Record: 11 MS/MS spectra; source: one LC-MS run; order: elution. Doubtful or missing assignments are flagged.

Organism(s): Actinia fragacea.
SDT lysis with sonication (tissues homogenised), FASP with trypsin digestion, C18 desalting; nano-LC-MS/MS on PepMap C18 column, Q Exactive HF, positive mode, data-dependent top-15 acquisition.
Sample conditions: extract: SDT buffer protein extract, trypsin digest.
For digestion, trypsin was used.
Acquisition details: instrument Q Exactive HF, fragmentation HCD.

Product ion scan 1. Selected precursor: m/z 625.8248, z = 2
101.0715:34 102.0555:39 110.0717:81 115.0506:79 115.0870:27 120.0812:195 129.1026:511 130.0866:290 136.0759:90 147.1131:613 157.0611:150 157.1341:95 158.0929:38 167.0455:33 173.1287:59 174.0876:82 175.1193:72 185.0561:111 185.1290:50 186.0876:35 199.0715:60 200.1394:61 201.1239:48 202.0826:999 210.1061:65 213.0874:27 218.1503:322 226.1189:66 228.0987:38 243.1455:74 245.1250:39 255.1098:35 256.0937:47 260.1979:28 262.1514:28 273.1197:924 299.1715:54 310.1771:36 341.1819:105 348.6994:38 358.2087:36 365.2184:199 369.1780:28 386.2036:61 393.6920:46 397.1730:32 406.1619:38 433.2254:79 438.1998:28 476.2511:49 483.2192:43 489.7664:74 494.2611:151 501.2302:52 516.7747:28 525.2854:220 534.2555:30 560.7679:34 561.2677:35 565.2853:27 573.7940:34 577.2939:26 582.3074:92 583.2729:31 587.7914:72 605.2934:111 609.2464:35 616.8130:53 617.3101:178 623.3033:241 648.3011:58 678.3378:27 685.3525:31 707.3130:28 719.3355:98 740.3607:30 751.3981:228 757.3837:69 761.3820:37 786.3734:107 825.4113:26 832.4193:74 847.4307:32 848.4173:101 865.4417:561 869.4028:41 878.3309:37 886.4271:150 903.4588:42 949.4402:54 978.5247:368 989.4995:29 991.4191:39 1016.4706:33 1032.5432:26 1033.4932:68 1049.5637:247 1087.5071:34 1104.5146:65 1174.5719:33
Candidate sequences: unknown

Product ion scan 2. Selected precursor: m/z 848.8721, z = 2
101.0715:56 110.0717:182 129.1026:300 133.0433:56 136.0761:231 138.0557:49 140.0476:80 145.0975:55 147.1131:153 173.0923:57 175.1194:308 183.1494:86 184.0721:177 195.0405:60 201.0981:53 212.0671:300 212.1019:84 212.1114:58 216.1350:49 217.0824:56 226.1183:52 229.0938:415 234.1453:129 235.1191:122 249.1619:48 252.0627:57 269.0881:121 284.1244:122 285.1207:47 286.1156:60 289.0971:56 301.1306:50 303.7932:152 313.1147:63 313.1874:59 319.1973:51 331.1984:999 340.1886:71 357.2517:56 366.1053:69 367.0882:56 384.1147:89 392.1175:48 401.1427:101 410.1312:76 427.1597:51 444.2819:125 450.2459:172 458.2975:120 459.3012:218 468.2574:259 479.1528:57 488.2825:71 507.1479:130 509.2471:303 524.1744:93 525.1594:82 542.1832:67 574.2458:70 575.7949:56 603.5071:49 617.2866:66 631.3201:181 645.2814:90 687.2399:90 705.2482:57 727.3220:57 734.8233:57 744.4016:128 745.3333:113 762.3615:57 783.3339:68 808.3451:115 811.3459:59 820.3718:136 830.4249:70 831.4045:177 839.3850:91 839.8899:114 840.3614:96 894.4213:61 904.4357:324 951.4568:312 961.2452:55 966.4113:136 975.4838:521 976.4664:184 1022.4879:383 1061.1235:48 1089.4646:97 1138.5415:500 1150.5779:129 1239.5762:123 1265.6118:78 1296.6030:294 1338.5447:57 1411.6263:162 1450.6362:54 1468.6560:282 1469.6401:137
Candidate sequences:
* NNGDGTYAC(pam)VYHPSK 75%
Assignments: y3 = 331.1984; y9 = 1138.5415; b2 = 229.0938; y7 = 904.4357; b2-NH3 = 212.0671; y1-H2O = 129.1026; y11 = 1296.6030; y13 = 1468.6560; y4 = 468.2574; imm. Y = 136.0761; imm. H = 110.0717; y5 = 631.3201; y4-H2O = 450.2459; y12 = 1411.6263; y1 = 147.1131; y2 = 234.1453; y10 = 1239.5762; int(HP) = 235.1191; b3-NH3 = 269.0881; b4 = 401.1427; precursor-NH3^2+ = 840.3614; b4-NH3 = 384.1147; int(C(pam)VYH) = 574.2458; y14-NH3^2+ = 783.3339; b6-NH3 = 542.1832; b3 = 286.1156; y3-H2O = 313.1874; b7-NH3 = 705.2482; y13-H2O = 1450.6362; a2 = 201.0981; int(YH) = 301.1306; y2-H2O = 216.1350

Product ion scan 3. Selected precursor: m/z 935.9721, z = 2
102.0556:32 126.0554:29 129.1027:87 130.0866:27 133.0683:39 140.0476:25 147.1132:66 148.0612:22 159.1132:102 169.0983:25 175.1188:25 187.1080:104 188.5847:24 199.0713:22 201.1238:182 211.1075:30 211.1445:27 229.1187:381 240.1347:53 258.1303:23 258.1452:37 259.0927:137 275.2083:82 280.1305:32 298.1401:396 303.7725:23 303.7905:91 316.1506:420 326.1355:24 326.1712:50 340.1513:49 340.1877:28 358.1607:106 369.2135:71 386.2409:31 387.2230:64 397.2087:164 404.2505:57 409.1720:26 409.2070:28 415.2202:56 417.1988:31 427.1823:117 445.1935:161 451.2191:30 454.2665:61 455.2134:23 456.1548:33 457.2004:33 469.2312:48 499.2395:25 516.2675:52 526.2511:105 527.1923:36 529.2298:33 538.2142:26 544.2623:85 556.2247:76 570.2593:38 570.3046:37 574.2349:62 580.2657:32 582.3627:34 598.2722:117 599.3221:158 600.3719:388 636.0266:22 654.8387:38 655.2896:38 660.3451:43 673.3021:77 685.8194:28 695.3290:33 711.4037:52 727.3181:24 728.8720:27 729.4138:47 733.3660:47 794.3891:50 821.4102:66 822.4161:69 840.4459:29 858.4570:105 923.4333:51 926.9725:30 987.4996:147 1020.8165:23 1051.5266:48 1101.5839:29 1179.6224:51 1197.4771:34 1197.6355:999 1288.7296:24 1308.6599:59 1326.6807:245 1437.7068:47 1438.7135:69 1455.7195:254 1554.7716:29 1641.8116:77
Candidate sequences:
* VESVEEPIEEEPVEKK with an M+1 precursor 99%
Assignments: y10 = 1197.6355; b3 = 316.1506; b3-H2O = 298.1401; y5 = 600.3719; b2 = 229.1187; y12 = 1455.7195; y11 = 1326.6807; a2 = 201.1238; b4-H2O = 397.2087; int(ESVE) = 445.1935; y10^2+ = 599.3221; y8 = 987.4996; int(EE) = 259.0927; int(PIEEE) = 598.2722; int(VEE) = 358.1607; b5-H2O = 526.2511; y7 = 858.4570; int(SV) = 187.1080; int(SV-CO) = 159.1132; y1-H2O = 129.1027; b5 = 544.2623; y2 = 275.2083; y14 = 1641.8116; b6 = 673.3021; y12-H2O isotope = 1438.7135; y1 = 147.1132; y14^2+ = 821.4102; y3-NH3 = 387.2230; int(PVEK) = 454.2665; y11-H2O = 1308.6599; y3 = 404.2505; b4 = 415.2202; int(EK-H2O) = 240.1347; y6-H2O = 711.4037; a5 = 516.2675; y10-H2O = 1179.6224; int(EPV) = 326.1712; int(VEE-H2O) = 340.1513; int(EEPI) = 469.2312; y6 = 729.4138; y12-H2O = 1437.7068; y11-H2O^2+ = 654.8387; b6-H2O = 655.2896; int(EK) = 258.1452; y5-H2O = 582.3627; int(PIEEEP) = 695.3290; imm. E = 102.0556; y3-H2O = 386.2409; b2-H2O = 211.1075; y7-H2O = 840.4459; int(EPI) = 340.1877; y1-NH3 = 130.0866; int(PI) = 211.1445; int(SV-H2O) = 169.0983; int(VEEP) = 455.2134

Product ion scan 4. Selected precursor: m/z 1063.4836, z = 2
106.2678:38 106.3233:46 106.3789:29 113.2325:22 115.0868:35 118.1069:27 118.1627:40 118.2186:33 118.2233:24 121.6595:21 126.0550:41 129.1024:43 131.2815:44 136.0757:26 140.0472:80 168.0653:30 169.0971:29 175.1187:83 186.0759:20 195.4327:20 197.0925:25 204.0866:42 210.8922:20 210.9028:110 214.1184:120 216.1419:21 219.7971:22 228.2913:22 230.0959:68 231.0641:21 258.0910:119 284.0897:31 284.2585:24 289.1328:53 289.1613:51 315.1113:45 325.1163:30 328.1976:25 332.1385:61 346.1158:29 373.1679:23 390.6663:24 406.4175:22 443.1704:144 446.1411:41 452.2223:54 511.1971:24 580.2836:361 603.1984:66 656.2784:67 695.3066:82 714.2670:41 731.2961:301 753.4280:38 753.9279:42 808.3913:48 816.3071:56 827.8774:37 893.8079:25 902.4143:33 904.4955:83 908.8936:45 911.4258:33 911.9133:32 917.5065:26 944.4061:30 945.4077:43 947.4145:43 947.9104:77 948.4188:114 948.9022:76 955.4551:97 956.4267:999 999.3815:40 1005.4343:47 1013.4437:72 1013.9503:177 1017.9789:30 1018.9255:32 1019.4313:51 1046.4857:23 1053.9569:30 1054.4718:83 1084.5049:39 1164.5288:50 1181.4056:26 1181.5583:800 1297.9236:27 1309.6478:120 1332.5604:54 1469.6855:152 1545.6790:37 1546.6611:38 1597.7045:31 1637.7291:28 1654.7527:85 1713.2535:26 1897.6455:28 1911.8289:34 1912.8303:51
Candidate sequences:
* VNPC(cam)GQC(cam)KPEFLDQYNR with an M+1 precursor 99%
Assignments: y15^2+ = 956.4267; y9 = 1181.5583; y4 = 580.2836; int(PC(cam)GQC(cam)K) = 731.2961; y16^2+ isotope = 1013.9503; y11 = 1469.6855; int(PC(cam)GQ) = 443.1704; b2 = 214.1184; y10 = 1309.6478; int(PC(cam)) = 258.0910; y15-NH3^2+ isotope = 948.4188; y7 = 955.4551; y13 = 1654.7527; precursor-NH3^2+ = 1054.4718; y1 = 175.1187; y5 = 695.3066; y15-NH3^2+ = 947.9104; y16^2+ = 1013.4437; int(PC(cam)-CO) = 230.0959; b6 = 656.2784; int(PC(cam)GQC(cam)) = 603.1984; b7 = 816.3071; y3 = 452.2223; int(C(cam)K) = 289.1328; y2 = 289.1613; y15 isotope = 1912.8303; y9-NH3 = 1164.5288; y6 = 808.3913; int(PC(cam)G) = 315.1113; b8 isotope = 945.4077; y15-H2O^2+ = 947.4145; y8 = 1084.5049; b13 = 1545.6790; y13^2+ = 827.8774; y15 = 1911.8289; precursor-H2O^2+ = 1053.9569; b8 = 944.4061; int(C(cam)GQ) = 346.1158; y13-NH3 = 1637.7291; imm. Y = 136.0757; b2-NH3 = 197.0925; b5-NH3 = 511.1971

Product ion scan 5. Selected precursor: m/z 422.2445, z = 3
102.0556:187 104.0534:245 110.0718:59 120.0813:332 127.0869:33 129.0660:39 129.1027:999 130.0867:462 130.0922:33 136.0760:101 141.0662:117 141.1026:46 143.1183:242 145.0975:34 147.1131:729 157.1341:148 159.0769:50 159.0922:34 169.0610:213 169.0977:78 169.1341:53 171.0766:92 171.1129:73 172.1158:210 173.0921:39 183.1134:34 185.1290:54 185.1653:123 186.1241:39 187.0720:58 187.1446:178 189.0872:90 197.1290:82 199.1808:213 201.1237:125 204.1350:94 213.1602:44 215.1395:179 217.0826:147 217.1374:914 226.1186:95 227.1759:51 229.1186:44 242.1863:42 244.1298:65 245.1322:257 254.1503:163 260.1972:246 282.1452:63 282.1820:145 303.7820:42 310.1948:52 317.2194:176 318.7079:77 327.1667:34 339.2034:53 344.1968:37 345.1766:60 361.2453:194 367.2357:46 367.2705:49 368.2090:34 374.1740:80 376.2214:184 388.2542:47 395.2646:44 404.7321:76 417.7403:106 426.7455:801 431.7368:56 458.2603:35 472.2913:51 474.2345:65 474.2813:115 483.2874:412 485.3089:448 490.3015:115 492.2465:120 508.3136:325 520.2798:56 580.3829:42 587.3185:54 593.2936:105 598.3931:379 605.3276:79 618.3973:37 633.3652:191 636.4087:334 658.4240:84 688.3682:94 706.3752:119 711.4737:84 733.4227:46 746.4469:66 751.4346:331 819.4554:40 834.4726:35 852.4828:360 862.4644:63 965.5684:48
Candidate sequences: none found

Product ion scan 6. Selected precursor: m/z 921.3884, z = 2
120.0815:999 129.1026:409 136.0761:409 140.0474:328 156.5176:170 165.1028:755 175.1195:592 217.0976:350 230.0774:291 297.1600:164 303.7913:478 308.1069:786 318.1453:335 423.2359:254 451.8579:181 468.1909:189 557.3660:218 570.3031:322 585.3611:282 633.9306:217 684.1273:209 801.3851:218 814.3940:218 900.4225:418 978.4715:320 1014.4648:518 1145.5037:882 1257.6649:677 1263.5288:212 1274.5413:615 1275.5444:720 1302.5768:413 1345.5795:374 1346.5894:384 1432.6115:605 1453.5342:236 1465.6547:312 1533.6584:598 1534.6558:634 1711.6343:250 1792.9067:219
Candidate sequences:
* FC(cam)TSAEMNSQDFFTR with an M+1 precursor 99%
Assignments: imm. F = 120.0815; y9 = 1145.5037; b2 = 308.1069; y10 isotope = 1275.5444; y13 isotope = 1534.6558; y10 = 1274.5413; y12 = 1432.6115; y13 = 1533.6584; y1 = 175.1195; y8 = 1014.4648; y7 = 900.4225; y11 isotope = 1346.5894; y11 = 1345.5795; y4 = 570.3031; y3 = 423.2359

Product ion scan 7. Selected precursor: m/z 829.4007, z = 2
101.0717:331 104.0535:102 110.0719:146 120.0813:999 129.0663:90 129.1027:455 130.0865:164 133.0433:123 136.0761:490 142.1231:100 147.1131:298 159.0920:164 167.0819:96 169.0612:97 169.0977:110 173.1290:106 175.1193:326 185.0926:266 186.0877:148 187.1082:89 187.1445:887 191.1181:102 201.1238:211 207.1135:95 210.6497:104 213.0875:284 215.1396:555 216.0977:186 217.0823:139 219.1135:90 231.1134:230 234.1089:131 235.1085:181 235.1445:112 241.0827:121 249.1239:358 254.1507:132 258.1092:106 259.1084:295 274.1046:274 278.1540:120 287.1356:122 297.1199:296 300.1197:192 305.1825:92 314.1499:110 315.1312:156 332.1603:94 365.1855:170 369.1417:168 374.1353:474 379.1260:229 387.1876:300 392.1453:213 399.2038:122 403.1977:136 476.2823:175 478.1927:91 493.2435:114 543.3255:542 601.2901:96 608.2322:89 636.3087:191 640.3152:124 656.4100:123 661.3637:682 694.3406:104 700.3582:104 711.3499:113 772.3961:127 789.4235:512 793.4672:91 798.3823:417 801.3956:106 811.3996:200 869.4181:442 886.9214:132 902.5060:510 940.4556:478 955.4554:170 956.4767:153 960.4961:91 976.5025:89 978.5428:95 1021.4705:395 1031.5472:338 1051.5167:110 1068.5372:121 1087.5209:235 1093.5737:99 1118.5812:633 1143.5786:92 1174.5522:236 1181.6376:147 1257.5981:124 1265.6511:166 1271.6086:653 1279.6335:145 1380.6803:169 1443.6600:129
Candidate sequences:
* EFDFSELQGQTTVR with an M+1 precursor 99%
Assignments: imm. F = 120.0813; y6 = 661.3637; y10 = 1118.5812; y7 = 789.4235; y8 = 902.5060; b3-H2O = 374.1353; a2 = 249.1239; y9 = 1031.5472; imm. Q = 101.0717; y1 = 175.1193; b2-H2O = 259.1084; b3 = 392.1453; y4 = 476.2823; y12 = 1380.6803; y11 = 1265.6511; y7-NH3 = 772.3961; int(GQT) = 287.1356; b5-H2O = 608.2322

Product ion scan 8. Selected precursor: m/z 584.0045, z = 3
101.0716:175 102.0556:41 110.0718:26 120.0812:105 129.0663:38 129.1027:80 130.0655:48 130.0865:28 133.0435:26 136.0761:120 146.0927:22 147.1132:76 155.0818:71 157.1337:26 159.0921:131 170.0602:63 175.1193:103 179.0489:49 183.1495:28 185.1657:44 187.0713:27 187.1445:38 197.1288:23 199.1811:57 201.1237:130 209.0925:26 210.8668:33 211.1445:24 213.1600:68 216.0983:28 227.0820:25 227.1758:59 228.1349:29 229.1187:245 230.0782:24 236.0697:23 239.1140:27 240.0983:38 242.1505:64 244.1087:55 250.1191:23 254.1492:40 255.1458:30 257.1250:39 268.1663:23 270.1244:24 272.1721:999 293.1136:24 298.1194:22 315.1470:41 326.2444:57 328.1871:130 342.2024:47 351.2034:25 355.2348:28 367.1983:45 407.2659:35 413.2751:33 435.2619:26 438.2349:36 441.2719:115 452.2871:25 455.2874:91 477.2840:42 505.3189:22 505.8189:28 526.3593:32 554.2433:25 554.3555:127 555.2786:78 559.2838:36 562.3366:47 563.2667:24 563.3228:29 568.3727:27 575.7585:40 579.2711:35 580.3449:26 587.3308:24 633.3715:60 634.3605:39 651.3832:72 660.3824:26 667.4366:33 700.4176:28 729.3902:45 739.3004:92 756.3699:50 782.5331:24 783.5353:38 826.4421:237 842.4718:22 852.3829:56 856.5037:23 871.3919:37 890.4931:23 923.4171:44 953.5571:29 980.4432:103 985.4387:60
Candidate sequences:
* VEVILIQQPGLTADPR with an M+1 precursor 99%
Assignments: y2 = 272.1721; b2 = 229.1187; y8 = 826.4421; imm. Q = 101.0716; a2 = 201.1237; b3 = 328.1871; b5 = 554.3555; b4 = 441.2719; y1 = 175.1193; int(EVIL) = 455.2874; int(PGLTAD) = 555.2786; int(VIL) = 326.2444; int(EVI) = 342.2024; y7 = 729.3902; imm. E = 102.0556; y5 = 559.2838; b6 = 667.4366; a4 = 413.2751; a5 = 526.3593; y2-NH3 = 255.1458; int(LIQ) = 355.2348; int(PGL) = 268.1663

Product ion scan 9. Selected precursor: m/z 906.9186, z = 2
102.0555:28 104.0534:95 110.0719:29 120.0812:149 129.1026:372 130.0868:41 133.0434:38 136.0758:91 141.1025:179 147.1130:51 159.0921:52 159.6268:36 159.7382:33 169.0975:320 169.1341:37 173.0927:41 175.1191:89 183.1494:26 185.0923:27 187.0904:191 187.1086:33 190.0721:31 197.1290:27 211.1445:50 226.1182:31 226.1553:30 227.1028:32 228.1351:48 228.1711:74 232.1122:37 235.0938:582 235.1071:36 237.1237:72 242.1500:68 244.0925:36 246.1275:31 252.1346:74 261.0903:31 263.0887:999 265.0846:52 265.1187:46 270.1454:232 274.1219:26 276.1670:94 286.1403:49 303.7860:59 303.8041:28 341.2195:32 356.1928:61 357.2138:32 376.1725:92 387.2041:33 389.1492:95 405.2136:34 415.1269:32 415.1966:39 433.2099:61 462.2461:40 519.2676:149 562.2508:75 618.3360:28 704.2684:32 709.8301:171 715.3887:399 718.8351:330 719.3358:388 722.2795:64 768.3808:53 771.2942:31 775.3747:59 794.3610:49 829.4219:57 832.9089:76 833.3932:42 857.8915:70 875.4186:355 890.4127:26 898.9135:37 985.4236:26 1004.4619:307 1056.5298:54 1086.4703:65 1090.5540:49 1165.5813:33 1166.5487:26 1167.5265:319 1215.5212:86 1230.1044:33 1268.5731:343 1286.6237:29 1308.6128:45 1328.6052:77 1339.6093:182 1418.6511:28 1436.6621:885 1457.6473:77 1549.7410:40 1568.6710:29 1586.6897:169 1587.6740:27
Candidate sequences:
* MMIPATYEC(cam)PVGWTR with an M+1 precursor 99%
Assignments: b2 = 263.0887; y12 = 1436.6621; a2 = 235.0938; y6 = 715.3887; y12^2+ isotope = 719.3358; y7 = 875.4186; y10 = 1268.5731; y12^2+ = 718.8351; int(PA) = 169.0975; y9 = 1167.5265; y8 = 1004.4619; int(PAT) = 270.1454; y11 = 1339.6093; int(PA-CO) = 141.1025; y12-H2O^2+ = 709.8301; y4 = 519.2676; imm. M = 104.0534; y2 = 276.1670; b3 = 376.1725; imm. Y = 136.0758; y1 = 175.1191; int(PATYE) = 562.2508; int(PAT-H2O) = 252.1346; int(TY-CO) = 237.1237; int(PATYEC(cam)) = 722.2795; int(PATY) = 433.2099; y13^2+ = 775.3747; imm. W = 159.0921; int(IP) = 211.1445; int(TY) = 265.1187; int(AT) = 173.0927; y3 = 462.2461; y13 = 1549.7410; imm. C(cam) = 133.0434; int(PV-CO) = 169.1341; y5 = 618.3360; imm. E = 102.0555; y12-H2O = 1418.6511; int(PV) = 197.1290; int(IP-CO) = 183.1494

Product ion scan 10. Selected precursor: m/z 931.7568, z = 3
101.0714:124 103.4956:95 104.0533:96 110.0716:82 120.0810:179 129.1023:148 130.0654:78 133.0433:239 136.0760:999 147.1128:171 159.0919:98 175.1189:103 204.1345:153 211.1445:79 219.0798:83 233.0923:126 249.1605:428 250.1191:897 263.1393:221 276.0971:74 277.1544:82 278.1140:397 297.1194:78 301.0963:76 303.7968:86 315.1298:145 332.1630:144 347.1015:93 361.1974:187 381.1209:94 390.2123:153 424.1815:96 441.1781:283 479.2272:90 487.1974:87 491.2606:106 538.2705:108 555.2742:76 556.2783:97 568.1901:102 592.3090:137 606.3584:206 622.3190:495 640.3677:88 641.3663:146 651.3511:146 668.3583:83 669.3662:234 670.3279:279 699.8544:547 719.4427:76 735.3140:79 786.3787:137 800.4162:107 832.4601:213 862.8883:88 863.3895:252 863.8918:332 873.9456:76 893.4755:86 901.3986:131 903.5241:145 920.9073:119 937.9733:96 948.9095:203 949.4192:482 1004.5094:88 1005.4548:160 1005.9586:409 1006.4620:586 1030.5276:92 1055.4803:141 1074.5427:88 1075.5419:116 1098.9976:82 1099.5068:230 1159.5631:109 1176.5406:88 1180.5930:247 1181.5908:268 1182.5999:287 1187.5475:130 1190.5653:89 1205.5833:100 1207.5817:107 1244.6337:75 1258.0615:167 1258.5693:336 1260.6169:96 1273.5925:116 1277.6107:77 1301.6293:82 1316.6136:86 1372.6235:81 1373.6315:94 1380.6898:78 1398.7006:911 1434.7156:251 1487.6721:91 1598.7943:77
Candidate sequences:
* NYYGC(cam)EMAGFSIPAAEHSTITTWGK with an M+2 precursor 99%
Assignments: imm. Y = 136.0760; y13 = 1398.7006; a2 = 250.1191; y13^2+ = 699.8544; b2 = 278.1140; b3 = 441.1781; imm. C(cam) = 133.0433; imm. F = 120.0810; y1 = 147.1128; y3 = 390.2123; y2 = 204.1345; y1-H2O = 129.1023; y5 = 592.3090; y10 = 1159.5631; y4 = 491.2606; imm. W = 159.0919; imm. M = 104.0533; int(YGC(cam)) = 381.1209; int(GC(cam)E) = 347.1015; y9 = 1030.5276; y8 = 893.4755; imm. H = 110.0716; y12 = 1301.6293; y13-H2O = 1380.6898; y15 = 1598.7943

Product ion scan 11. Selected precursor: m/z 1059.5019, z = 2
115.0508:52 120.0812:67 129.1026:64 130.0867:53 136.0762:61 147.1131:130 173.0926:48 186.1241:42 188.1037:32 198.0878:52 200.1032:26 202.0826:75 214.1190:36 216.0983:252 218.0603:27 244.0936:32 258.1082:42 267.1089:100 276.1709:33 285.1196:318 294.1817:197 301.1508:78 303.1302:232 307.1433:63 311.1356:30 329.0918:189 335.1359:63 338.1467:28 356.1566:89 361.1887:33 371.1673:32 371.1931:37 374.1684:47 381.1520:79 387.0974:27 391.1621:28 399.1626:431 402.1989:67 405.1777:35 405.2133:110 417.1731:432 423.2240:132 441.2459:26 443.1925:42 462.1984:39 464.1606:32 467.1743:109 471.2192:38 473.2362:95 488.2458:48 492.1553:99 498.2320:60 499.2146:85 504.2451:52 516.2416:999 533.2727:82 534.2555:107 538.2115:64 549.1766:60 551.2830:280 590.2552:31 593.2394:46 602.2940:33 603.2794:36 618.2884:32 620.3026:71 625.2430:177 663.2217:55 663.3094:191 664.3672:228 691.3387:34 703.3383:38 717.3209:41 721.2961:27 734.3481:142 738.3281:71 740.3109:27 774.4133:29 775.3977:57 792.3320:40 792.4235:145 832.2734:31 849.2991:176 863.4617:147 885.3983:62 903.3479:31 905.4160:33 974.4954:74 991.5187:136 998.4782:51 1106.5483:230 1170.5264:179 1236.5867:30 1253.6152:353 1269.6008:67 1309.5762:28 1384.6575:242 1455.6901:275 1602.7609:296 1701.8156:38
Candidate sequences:
* (carb)-ATSNVFAMFDQAQIQEFK 90%
Assignments: b5 = 516.2416; b4 = 417.1731; b4-H2O = 399.1626; y10 = 1253.6152; b3-H2O = 285.1196; y13 = 1602.7609; y4 = 551.2830; y12 = 1455.6901; b2 = 216.0983; y11 = 1384.6575; b3 = 303.1302; y9 = 1106.5483; y5 = 664.3672; y2 = 294.1817; b6 = 663.3094; y7 = 863.4617; y6 = 792.4235; b7 = 734.3481; y8 = 991.5187; y3 = 423.2240; y1 = 147.1131; y3-H2O = 405.2133; y4-NH3 = 534.2555; b5-NH3 = 499.2146; y4-H2O = 533.2727; int(SNV) = 301.1508; int(SN) = 202.0826; y8-NH3 = 974.4954; int(TSNV) = 402.1989; imm. F = 120.0812; y1-H2O = 129.1026; b5-H2O = 498.2320; y6-NH3 = 775.3977; y1-NH3 = 130.0867; b2-H2O = 198.0878; b1 = 115.0508; a5 = 488.2458; int(QE) = 258.1082; int(NV-CO) = 186.1241; b7-NH3 = 717.3209; int(FDQA) = 462.1984; int(IQE) = 371.1931; int(NV) = 214.1190; int(QEF) = 405.1777; y2-H2O = 276.1709; int(NVF) = 361.1887; a2 = 188.1037; int(DQ) = 244.0936; y10-NH3 = 1236.5867; y6-H2O = 774.4133; int(FDQ) = 391.1621; int(QA) = 200.1032; int(QAQI) = 441.2459